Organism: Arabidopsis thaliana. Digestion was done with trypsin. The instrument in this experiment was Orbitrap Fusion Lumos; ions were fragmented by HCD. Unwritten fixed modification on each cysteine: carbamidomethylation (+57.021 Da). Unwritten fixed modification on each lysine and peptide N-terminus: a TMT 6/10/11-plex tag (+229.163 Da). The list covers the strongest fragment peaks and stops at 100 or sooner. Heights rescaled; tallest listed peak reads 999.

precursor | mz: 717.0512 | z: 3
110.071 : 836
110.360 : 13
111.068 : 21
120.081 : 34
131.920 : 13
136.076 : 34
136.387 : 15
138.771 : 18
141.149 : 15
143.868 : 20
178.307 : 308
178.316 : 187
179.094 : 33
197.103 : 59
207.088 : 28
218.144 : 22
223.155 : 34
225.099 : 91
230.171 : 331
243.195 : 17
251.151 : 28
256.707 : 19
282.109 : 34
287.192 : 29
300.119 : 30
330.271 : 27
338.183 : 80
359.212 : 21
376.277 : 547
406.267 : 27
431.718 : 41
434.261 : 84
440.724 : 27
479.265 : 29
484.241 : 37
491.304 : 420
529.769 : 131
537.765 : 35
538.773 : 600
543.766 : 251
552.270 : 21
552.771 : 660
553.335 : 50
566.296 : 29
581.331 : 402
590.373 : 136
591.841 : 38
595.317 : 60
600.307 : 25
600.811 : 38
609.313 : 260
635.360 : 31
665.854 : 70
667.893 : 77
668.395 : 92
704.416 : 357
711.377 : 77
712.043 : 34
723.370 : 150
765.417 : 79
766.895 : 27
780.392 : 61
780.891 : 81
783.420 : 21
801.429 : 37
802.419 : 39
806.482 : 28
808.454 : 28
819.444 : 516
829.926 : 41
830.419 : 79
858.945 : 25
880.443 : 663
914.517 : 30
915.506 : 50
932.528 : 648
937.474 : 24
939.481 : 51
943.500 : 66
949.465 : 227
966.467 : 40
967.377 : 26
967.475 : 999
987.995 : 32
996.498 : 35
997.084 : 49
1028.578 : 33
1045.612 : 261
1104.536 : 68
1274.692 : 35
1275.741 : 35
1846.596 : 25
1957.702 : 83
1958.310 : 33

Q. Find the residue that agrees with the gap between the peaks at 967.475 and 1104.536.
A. Taking the difference yields 137.061, in agreement with histidine (H), residue mass 137.059.

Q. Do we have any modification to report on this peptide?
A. The answer is no.

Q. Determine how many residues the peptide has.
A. The peptide is 15 residues long.

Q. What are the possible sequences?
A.
1. GFFPSDSHLLDNVDK (prob. 0.99)

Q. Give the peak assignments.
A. 110.071: imm. H | 120.081: imm. F | 197.103: int(SH-CO) | 207.088: int(SH-H2O) | 223.155: int(HL-CO) | 225.099: int(SH) | 230.171: whole tag | 251.151: int(HL) | 282.109: int(PSD-H2O) | 287.192: b1 | 300.119: int(PSD) | 338.183: int(SHL) | 376.277: y1 | 406.267: a2 | 434.261: b2 | 479.265: int(HLLD) | 491.304: y2 | 543.766: b8-H2O(2+) | 552.771: b8(2+) | 553.335: a3 | 581.331: b3 | 590.373: y3 | 591.841: y8(2+) | 600.307: b9-H2O(2+) | 609.313: b9(2+) | 635.360: y9(2+) | 665.854: b10(2+) | 704.416: y4 | 711.377: p-NH3(3+) | 723.370: b11(2+) | 765.417: b5 | 780.392: b12(2+) | 780.891: b12(2+)+i | 801.429: y5-H2O | 802.419: y5-NH3 | 819.444: y5 | 829.926: b13(2+) | 880.443: b6 | 914.517: y6-H2O | 915.506: y6-NH3 | 932.528: y6 | 939.481: a7 | 949.465: b7-H2O | 967.475: b7 | 1028.578: y7-NH3 | 1045.612: y7 | 1104.536: b8

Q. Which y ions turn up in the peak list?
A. y1, y2, y3, y4, y5, y6, y7, y8 and y9.

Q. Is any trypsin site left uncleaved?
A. None present.